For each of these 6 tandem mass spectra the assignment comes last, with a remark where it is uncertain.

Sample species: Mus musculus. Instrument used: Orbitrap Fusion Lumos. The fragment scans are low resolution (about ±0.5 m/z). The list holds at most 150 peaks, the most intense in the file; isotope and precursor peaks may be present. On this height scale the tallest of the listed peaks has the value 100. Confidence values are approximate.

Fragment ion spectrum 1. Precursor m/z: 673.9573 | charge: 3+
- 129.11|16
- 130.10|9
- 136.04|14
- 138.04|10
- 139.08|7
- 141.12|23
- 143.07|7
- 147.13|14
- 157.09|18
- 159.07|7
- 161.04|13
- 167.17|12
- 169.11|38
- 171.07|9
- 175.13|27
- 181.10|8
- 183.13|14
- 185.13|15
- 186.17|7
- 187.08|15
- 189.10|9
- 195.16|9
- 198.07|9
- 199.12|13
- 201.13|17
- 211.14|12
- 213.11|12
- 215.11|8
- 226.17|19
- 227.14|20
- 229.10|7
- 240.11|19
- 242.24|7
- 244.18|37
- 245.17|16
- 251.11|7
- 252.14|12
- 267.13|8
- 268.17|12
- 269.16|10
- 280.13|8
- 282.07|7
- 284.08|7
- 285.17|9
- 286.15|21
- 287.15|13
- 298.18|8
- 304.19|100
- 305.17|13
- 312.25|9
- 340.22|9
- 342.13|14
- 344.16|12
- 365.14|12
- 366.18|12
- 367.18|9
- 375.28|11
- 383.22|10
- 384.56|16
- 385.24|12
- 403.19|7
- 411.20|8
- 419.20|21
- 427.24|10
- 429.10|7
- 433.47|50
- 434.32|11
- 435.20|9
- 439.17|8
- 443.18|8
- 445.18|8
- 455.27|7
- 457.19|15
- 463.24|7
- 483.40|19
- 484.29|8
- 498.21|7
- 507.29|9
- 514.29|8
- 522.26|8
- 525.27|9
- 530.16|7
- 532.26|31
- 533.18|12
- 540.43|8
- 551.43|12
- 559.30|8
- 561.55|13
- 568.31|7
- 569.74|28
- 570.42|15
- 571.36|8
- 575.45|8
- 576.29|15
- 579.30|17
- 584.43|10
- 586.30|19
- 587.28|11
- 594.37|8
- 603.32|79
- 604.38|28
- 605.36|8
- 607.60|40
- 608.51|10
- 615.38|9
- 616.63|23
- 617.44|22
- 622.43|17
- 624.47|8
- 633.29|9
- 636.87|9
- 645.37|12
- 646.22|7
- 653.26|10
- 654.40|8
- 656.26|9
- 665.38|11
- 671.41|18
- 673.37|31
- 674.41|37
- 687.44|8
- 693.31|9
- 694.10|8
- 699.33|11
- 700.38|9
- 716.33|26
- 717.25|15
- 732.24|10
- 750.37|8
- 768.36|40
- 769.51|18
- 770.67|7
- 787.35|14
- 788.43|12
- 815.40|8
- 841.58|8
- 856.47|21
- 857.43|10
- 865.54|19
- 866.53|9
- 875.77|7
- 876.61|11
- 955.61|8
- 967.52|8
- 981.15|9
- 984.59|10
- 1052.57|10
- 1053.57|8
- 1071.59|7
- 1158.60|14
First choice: TSDVETMSSQS[+79.9663]ALALDER
Confidence: toss-up, 40%
Next best: TS[+79.9663]DVETMSSQSALALDER - long shot, 20%; TSDVETMS[+79.9663]SQSALALDER - long shot, 15%; TSDVETMSS[+79.9663]QSALALDER - long shot, 15%
The doubt is over which residue is modified.
Ions assigned (first sequence): y1 175.13, y2 304.19, y3 419.20, y5 603.32, y6 716.33, y7 787.35, b2 189.10, b4 403.19, b6 633.29, y1-H2O 157.09, y5-NH3 586.30, y6-NH3 699.33, y8-H3PO4 856.47, y10-H3PO4 1071.59, y11-H3PO4 1158.60, b2-H2O 171.07, b11-H3PO4++ 568.31, b3-H2O or y2-H2O 286.15, y4-H2O or b5-H2O 514.29, y4 or b5 532.26, y5 13C 604.38, y6 13C 717.25, y8-H3PO4 13C 857.43

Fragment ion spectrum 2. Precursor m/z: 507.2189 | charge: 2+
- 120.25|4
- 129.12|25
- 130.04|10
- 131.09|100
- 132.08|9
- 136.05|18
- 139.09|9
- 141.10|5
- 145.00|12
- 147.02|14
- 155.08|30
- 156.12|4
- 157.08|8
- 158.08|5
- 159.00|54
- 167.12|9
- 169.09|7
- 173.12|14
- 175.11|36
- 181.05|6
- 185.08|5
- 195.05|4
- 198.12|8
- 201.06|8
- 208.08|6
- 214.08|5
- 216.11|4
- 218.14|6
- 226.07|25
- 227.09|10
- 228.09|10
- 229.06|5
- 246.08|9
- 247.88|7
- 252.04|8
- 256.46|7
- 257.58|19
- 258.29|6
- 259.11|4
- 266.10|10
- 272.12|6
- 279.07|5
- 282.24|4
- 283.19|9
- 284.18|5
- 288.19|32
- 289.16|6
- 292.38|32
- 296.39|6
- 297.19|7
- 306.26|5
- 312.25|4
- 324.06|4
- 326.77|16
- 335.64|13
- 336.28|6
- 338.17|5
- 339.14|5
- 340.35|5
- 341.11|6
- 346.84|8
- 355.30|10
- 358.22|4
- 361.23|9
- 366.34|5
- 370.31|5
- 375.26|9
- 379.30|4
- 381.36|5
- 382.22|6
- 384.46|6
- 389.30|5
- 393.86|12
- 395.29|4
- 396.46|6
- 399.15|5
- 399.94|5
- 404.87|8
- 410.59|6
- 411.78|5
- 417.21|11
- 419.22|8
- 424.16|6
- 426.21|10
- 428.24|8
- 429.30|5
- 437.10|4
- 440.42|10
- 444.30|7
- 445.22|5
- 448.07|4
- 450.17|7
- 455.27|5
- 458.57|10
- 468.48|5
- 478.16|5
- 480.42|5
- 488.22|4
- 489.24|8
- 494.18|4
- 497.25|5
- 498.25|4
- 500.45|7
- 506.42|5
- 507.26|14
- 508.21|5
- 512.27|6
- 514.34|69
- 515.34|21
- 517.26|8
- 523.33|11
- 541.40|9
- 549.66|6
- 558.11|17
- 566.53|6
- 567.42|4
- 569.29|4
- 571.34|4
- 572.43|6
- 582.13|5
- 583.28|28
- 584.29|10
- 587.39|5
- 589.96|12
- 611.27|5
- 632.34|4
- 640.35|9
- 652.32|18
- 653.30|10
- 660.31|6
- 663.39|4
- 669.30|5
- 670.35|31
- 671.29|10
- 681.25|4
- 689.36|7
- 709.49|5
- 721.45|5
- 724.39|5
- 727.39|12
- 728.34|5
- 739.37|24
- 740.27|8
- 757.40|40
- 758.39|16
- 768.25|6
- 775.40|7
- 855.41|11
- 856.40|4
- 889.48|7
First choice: SASSS[+79.9663]PEIR
Confidence: near certain, 98%
Formula: C37H65N12O19P
Ions assigned: y1 175.11, y2 288.19, y3 417.21, y4 514.34, y5 681.25, y7 855.41, b2 159.00, b3 246.08, y1-H2O 157.08, y5-H3PO4 583.28, y5-H3PO4++ 292.38, y6-H3PO4 670.35, y7-H3PO4 757.40, b2-H2O 141.10, a2 131.09, a3 218.14, y4 13C 515.34, y5-H3PO4 13C 584.29, y6-H3PO4 13C 671.29, y7-H3PO4 13C 758.39, y7 13C 856.40

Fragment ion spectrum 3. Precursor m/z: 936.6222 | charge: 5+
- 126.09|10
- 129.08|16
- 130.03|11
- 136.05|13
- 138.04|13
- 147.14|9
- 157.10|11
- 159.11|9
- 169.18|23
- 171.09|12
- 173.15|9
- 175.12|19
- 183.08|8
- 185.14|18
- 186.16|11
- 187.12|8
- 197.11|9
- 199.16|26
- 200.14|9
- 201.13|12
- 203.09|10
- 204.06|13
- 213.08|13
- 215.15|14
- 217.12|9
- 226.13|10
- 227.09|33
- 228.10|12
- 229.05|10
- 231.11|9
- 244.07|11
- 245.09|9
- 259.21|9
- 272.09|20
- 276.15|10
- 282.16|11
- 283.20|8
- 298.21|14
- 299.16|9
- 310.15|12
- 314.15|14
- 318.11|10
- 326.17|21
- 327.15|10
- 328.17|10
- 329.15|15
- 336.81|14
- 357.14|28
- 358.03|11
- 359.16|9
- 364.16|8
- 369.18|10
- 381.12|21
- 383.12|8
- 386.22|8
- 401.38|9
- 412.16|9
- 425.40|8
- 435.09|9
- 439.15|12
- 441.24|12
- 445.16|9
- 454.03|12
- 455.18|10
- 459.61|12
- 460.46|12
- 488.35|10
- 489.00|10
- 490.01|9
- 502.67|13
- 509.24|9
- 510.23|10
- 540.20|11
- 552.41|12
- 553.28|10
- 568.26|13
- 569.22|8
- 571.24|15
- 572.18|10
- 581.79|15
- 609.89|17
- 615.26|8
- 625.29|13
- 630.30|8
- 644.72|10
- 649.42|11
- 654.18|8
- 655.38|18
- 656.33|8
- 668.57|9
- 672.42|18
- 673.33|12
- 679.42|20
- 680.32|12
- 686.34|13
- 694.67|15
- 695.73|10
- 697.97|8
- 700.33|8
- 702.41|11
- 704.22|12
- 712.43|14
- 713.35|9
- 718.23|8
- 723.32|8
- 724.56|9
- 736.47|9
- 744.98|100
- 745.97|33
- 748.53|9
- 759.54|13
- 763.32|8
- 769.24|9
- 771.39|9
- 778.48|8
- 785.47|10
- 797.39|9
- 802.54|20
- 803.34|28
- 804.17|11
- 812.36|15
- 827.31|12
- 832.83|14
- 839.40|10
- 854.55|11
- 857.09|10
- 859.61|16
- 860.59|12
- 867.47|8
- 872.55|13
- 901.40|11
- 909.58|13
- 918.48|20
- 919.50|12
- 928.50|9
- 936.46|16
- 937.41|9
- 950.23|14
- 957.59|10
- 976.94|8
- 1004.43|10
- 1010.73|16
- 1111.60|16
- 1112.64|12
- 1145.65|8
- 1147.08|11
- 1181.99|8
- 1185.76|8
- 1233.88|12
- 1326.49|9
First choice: RAEPPKPEVVDS[+79.9663]TESIPVSDEDSDAMVDDPNDEDFVPFRPR
Confidence: long shot, 35%
Next best: RAEPPKPEVVDSTES[+79.9663]IPVSDEDSDAMVDDPNDEDFVPFRPR - long shot, 25%; RAEPPKPEVVDST[+79.9663]ESIPVSDEDSDAMVDDPNDEDFVPFRPR - long shot, 20%; RAEPPKPEVVDSTESIPVS[+79.9663]DEDSDAMVDDPNDEDFVPFRPR - long shot, 15%
The doubt is over which residue is modified.
Ions assigned (first sequence): y1 175.12, y2 272.09, y5 672.42, y6 771.39, y7 918.48, y12++ 744.98, b3 357.14, b6 679.42, y1-H2O 157.10, y5-NH3 655.38, a1 129.08, a3 329.15, y5-NH3 13C 656.33, y7 13C 919.50

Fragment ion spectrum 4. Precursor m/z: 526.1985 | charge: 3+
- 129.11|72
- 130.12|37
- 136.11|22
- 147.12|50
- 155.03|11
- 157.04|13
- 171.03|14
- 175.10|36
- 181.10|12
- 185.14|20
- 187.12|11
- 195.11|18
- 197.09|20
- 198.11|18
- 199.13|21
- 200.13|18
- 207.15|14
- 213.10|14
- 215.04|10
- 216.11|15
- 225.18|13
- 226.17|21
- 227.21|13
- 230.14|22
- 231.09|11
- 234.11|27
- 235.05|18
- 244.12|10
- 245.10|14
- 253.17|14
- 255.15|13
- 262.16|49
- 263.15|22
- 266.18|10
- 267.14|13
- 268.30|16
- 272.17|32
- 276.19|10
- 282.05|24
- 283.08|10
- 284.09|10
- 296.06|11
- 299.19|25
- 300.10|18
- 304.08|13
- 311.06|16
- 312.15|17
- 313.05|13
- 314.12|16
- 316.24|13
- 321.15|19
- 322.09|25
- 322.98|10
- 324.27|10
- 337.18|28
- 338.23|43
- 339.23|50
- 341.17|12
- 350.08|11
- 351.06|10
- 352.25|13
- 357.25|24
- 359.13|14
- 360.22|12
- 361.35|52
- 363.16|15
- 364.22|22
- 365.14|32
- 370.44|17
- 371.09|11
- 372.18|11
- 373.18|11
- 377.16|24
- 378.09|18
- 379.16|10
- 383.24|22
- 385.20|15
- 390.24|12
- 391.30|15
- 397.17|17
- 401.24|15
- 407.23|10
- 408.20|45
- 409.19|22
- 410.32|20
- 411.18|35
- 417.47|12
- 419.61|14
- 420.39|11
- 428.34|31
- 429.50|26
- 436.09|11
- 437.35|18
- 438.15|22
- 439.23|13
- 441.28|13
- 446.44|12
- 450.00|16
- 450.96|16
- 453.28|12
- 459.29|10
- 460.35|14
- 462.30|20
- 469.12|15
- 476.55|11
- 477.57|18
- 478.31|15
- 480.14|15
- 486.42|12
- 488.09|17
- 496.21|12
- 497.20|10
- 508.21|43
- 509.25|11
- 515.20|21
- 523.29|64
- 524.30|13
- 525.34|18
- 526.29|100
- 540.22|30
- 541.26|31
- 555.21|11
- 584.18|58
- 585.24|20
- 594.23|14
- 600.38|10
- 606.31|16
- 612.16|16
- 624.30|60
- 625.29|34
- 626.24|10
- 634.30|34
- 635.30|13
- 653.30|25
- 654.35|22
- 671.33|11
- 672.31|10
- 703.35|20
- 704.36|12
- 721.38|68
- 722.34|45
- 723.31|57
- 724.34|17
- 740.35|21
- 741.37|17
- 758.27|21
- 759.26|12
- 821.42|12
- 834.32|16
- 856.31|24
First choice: SS[+79.9663]SHDFDPTDSSSK
Confidence: long shot, 35%
Next best: S[+79.9663]SSHDFDPTDSSSK - long shot, 30%; SSS[+79.9663]HDFDPTDSSSK - long shot, 30%
The doubt is over which residue is modified.
Ions assigned (first sequence): y1 147.12, y2 234.11, y3 321.15, y4 408.20, y5 523.29, y6 624.30, y7 721.38, y7++ 361.35, b2 255.15, b5 594.23, b7 856.31, y1-H2O 129.11, y4-H2O 390.24, y6-H2O 606.31, b2-H3PO4 157.04, b3-H3PO4 244.12, b5-H3PO4 496.21, b8-H3PO4++ 428.34, a3 314.12, y5 13C 524.30

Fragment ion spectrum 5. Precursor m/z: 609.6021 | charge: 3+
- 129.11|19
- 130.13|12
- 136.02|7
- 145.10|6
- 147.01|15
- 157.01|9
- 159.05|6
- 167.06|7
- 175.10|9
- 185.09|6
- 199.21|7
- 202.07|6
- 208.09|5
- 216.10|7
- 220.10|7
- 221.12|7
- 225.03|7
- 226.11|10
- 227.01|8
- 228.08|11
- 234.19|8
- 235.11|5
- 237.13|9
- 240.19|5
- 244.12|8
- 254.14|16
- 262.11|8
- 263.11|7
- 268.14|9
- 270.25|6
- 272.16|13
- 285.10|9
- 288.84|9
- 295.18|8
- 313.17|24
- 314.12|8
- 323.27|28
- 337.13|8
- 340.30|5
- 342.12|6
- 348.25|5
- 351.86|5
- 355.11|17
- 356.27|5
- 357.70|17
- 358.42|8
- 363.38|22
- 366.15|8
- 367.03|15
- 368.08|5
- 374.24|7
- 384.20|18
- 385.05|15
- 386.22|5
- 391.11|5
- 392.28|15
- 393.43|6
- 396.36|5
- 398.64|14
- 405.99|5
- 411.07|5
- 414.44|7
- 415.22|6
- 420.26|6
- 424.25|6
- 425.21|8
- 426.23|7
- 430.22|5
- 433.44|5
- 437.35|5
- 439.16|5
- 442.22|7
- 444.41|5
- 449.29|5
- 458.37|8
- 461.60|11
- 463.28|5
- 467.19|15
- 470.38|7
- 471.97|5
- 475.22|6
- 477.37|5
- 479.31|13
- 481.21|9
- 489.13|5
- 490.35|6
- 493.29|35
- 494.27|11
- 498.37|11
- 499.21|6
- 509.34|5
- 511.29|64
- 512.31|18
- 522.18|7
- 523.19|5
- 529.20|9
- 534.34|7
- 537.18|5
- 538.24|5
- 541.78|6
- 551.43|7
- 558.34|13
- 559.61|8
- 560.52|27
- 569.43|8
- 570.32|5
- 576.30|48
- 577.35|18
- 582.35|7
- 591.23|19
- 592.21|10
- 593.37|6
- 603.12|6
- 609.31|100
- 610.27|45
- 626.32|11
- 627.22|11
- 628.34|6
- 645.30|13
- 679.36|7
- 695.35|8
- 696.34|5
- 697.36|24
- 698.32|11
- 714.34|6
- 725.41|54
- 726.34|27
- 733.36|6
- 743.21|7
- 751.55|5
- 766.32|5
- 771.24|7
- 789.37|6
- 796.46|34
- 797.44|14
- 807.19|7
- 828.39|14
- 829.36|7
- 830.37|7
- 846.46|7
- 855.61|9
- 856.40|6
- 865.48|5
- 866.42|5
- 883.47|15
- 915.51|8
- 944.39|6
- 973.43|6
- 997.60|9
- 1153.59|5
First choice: VQRPEDASGGSS[+79.9663]PSGTSK
Confidence: very likely, 95%
Formula: C69H116N23O33P
Ions assigned: y2 234.19, y4 392.28, y5 479.31, y6 576.30, y8 830.37, y9++ 444.41, y10 944.39, b2 228.08, b3 384.20, b4 481.21, b6 725.41, b6++ 363.38, b7 796.46, b8 883.47, y1-H2O 129.11, y4-H2O 374.24, y6-H2O 558.34, y7-H3PO4 645.30, y7-H3PO4++ 323.27, y13-H3PO4++ 560.52, y16-H3PO4++ 751.55, b4-H2O 463.28, b8-H2O 865.48, b8-NH3 866.42, b12-H3PO4 1153.59, y4 13C 393.43, y6 13C 577.35, b6 13C 726.34

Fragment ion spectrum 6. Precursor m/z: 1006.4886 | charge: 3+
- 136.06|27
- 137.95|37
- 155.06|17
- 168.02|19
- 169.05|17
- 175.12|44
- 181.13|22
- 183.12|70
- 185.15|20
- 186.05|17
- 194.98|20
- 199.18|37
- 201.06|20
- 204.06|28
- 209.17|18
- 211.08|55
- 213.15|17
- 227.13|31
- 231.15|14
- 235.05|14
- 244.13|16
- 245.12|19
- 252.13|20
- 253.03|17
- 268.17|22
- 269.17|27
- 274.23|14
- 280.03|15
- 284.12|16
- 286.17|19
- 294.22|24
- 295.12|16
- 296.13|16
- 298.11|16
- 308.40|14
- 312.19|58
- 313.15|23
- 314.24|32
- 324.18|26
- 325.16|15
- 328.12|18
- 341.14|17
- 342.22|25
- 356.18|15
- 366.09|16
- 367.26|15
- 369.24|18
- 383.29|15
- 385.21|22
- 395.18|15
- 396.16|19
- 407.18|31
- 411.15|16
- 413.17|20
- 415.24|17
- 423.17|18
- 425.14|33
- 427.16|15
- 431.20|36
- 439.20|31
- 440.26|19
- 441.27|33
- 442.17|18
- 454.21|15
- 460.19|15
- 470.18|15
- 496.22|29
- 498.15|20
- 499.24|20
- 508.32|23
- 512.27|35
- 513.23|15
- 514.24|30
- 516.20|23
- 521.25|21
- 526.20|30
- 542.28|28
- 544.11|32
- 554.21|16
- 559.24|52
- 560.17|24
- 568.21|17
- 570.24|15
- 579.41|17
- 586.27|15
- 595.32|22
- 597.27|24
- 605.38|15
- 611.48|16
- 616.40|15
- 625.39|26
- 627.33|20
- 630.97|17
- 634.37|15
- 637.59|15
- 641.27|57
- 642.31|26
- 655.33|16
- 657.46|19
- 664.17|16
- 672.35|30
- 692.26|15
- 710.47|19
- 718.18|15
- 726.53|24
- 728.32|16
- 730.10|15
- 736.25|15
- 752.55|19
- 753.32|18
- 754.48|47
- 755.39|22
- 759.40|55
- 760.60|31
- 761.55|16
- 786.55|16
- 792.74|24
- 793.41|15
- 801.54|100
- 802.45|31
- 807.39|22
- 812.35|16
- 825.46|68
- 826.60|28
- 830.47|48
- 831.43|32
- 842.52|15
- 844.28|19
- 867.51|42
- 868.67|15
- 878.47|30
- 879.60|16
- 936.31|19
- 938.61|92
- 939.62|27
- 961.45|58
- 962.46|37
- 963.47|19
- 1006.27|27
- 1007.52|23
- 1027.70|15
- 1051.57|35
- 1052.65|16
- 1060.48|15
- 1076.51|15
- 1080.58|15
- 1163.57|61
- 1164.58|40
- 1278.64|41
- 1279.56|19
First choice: LPLTEAELALIAT[+79.9663]PPEDSDMASLQQQR
Confidence: near certain, 99%
Formula: C126H210N33O48PS
Ions assigned: y1 175.12, y3 431.20, y4 559.24, y5 672.35, y6 759.40, y7 830.47, y8 961.45, y9 1076.51, y10 1163.57, y11 1278.64, y14++ 801.54, b2 211.08, b3 324.18, b4 425.14, b5 554.21, b6 625.39, b7 754.48, b8 867.51, b9 938.61, b10 1051.57, y2-NH3 286.17, y3-H2O 413.17, y4-NH3 542.28, y5-NH3 655.33, a2 183.12, y4 13C 560.17, b7 13C 755.39, y7 13C 831.43, b8 13C 868.67, b9 13C 939.62, y8 13C 962.46, b10 13C 1052.65, y10 13C 1164.58, y11 13C 1279.56